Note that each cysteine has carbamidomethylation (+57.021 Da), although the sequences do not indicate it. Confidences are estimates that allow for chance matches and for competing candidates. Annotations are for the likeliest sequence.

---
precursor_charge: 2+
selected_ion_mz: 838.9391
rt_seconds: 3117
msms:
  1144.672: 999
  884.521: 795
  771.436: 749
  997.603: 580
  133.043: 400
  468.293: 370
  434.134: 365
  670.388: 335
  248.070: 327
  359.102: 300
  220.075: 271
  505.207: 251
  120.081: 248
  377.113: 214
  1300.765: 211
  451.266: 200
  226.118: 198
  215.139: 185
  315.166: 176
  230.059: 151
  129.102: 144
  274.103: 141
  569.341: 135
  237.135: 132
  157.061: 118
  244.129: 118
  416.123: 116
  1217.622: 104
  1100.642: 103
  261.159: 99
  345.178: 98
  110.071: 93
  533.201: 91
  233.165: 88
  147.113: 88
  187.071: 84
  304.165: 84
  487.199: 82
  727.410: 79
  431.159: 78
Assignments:
215.139 y2 +PV
468.293 y4 +PR
569.341 y5 +T
670.388 y6 +T
771.436 y7 +T
884.521 y8 +L
997.603 y9 +L
1144.672 y10 +F
1300.765 y12 +GV
248.070 b2 +CS
377.113 b3 +E
434.134 b4 +G
533.201 b5 +V
451.266 y4-NH3
230.059 b2-H2O
359.102 b3-H2O
416.123 b4-H2O
133.043 a1
220.075 a2
505.207 a5
187.071 int EG
233.165 int FL-CO
261.159 int FL
274.103 int SEG
304.165 int GVF
120.081 F immonium
Sequence: CSEGVFLLTTTPRPV - firm
Monoisotopic mass: 1675.8603 Da
Mass error: +2.0 ppm
Intensity explained: 83%
Bond coverage: 11 of 14
Order not shown by the fragments: C1-S2, P12-R13, P14-V15

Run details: The sample derives from Homo sapiens. Experimental condition: clinical group: histologically normal; time: adult; material: CD4+ T cells; extract: basic reversed-phase peptide fractionation; method: basic reversed-phase fractionation, LTQ Orbitrap Velos; fraction: 15. Dissociation method: HCD.